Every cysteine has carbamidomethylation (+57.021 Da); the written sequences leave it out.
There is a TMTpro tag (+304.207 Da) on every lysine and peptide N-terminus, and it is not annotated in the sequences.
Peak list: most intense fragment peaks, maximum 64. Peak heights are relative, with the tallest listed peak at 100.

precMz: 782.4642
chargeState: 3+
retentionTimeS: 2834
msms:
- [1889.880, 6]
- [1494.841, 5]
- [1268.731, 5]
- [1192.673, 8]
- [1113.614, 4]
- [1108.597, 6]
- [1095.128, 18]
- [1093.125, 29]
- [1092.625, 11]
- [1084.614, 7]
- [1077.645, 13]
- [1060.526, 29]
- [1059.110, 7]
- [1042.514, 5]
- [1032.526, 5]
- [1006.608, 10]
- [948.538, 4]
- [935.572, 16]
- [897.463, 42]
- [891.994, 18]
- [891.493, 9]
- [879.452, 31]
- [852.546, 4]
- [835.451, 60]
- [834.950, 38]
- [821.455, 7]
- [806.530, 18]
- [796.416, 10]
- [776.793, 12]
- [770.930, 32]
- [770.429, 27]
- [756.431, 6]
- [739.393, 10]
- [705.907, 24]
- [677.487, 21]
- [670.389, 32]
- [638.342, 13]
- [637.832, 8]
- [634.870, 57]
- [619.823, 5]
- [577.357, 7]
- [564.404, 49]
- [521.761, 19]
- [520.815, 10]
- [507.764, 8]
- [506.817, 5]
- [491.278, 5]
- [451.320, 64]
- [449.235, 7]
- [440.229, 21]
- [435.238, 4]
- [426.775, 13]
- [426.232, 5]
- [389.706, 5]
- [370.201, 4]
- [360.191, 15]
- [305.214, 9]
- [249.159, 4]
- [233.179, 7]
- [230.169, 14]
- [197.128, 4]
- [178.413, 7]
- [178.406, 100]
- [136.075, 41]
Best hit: KDSTLDAAEEIIK
Assignment confidence: 0.99
Alternatives: none found
PTMs: only the fixed ones
Chemical formula: C85[13C]21H180N18[15N]6O33
Protein match: Kynurenine--oxoglutarate transaminase 3 (KYAT3, Q6YP21)
Protein positions: 435-447
Species: Homo sapiens
Observed mass: 2344.371 Da
Ions assigned: 451.320 y(1) | 835.451 b(10)^2 isotope | 634.870 b(6)^2 | 564.404 y(2) | 834.950 b(10)^2 | 770.930 b(9)^2 isotope | 670.389 b(7)^2 | 770.429 b(9)^2 | 705.907 b(8)^2 | 677.487 y(3) | 891.994 b(11)^2 isotope | 806.530 y(4) | 935.572 y(5) | 426.775 b(2)^2 | 1077.645 y(7) | 776.793 precursor-17^3 | 796.416 y(12)-17^2 | 1006.608 y(6) | 520.815 b(4)^2 | 891.493 b(11)^2 | 305.214 intact tag | 1192.673 y(8) | 577.357 b(5)^2 | 1268.731 b(6) | 852.546 b(2)

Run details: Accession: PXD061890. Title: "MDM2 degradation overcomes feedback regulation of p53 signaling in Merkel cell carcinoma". Material from Homo sapiens was analysed. Digestion protease: trypsin. Tandem mass spectra were obtained on Orbitrap Fusion Lumos by means of HCD fragmentation.